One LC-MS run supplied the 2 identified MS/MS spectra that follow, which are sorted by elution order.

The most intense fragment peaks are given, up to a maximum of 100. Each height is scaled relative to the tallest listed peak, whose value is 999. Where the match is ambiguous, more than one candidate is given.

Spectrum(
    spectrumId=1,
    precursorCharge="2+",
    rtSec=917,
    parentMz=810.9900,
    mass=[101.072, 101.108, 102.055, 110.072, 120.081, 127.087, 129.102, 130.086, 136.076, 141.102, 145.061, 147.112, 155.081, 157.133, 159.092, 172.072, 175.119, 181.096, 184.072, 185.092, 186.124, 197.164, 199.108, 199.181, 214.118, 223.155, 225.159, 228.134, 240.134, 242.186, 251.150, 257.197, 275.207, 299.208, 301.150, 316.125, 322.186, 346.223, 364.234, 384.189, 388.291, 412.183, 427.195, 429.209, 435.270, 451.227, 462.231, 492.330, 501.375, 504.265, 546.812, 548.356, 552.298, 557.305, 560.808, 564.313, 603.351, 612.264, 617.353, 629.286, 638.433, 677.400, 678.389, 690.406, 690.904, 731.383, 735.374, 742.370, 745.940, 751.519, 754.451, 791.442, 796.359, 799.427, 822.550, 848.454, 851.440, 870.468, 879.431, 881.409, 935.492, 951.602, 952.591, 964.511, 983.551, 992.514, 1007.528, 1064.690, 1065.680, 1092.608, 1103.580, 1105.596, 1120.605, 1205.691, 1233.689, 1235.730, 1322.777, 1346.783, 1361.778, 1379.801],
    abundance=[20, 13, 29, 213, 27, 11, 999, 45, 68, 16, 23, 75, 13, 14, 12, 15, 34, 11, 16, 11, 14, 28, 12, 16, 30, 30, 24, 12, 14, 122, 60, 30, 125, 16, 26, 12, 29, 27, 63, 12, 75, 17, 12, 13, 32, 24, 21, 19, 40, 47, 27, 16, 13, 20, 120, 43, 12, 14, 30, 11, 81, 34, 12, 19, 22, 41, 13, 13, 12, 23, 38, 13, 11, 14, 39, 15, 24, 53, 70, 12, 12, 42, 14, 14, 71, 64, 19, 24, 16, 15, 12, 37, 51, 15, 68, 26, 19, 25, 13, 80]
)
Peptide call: LKGSGNLEAIHIIKK
ID confidence: 99%
Bond coverage: 12 of 14
Source protein: T-complex protein 1 subunit beta (CCT2, P78371)
Position in protein: 190-204
Protein's organism: Homo sapiens
Fragment matches:
101.108 → K immonium
102.055 → E immonium
110.072 → H immonium
129.102 → y1-H2O
130.086 → y1-NH3
147.112 → y1
225.159 → b2-NH3
242.186 → b2
257.197 → y2-H2O
275.207 → y2
299.208 → b3
316.125 → internal GSGN
322.186 → internal AIH
364.234 → internal IHI
388.291 → y3
435.270 → internal AIHI
451.227 → internal EAIH
492.330 → internal HIIK
501.375 → y4
552.298 → b11-NH3++
557.305 → b6
560.808 → b11++
617.353 → b12++
638.433 → y5
690.406 → y13++
690.904 → y13++ 13C
745.940 → y14-NH3++
751.519 → y6
754.451 → y14++
799.427 → b8
822.550 → y7
870.468 → b9
951.602 → y8
983.551 → b10
1064.690 → y9
1092.608 → a11
1103.580 → b11-NH3
1120.605 → b11
1205.691 → a12
1233.689 → b12
1322.777 → y12
1346.783 → b13
1361.778 → y13-H2O
1379.801 → y13

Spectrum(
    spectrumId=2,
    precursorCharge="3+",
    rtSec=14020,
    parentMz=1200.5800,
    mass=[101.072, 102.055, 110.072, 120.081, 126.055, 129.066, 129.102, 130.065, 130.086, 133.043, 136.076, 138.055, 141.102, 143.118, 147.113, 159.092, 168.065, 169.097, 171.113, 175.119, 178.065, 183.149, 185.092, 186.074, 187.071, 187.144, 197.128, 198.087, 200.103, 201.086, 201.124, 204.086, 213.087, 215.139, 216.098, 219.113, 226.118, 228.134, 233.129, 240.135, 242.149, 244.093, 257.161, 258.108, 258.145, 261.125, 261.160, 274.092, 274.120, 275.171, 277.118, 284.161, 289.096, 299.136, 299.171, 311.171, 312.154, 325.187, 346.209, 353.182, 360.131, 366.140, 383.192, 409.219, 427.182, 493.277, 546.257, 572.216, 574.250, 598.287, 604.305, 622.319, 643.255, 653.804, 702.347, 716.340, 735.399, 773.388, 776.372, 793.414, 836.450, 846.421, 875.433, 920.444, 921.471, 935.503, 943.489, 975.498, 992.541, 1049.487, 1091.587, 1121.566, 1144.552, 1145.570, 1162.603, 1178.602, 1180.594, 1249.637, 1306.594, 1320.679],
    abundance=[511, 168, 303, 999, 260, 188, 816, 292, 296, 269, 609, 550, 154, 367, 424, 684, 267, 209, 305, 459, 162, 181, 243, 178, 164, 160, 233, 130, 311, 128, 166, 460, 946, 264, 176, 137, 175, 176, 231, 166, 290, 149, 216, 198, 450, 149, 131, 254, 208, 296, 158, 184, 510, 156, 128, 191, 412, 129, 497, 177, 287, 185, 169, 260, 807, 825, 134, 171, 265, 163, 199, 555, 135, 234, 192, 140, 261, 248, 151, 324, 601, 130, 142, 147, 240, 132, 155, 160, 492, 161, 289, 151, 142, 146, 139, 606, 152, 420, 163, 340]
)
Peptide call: VAPDVDFKAFEEQLQSWC[Carbamidomethyl]QAAGEGVTLEFAQK isolated at M+1
ID confidence: 90%
Bond coverage: 14 of 31
Source protein: Aminoacylase-1 (ACY1, Q03154)
Position in protein: 277-308
Protein's organism: Homo sapiens
Fragment matches:
101.072 → Q immonium
102.055 → E immonium
120.081 → F immonium
129.102 → y1-H2O
130.086 → y1-NH3
133.043 → C(cam) immonium
143.118 → a2
147.113 → y1
159.092 → W immonium
171.113 → b2
200.103 → internal AAG
244.093 → internal GEG
257.161 → y2-H2O
258.108 → internal AGE
258.145 → y2-NH3
275.171 → y2
312.154 → internal PDV
346.209 → y3
360.131 → internal C[Carbamidomethyl]QA
383.192 → b4
427.182 → internal PDVD
493.277 → y4
574.250 → internal PDVDF
604.305 → y5-H2O
622.319 → y5
702.347 → internal PDVDFK
735.399 → y6
836.450 → y7
943.489 → b9
992.541 → y9
1178.602 → y11
1249.637 → y12
1320.679 → y13

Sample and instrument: The sample comes from Homo sapiens. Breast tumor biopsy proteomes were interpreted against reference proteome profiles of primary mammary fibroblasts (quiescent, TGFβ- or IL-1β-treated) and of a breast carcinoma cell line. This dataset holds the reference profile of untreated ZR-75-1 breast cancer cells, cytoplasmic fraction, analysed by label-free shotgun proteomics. Recorded for this sample: strain: ZR-75-1; material: cultured breast cancer cells; health: breast carcinoma cell line; method: label-free LC-MS/MS, Q Exactive. Proteins were proteolysed with trypsin. Fragmented using HCD.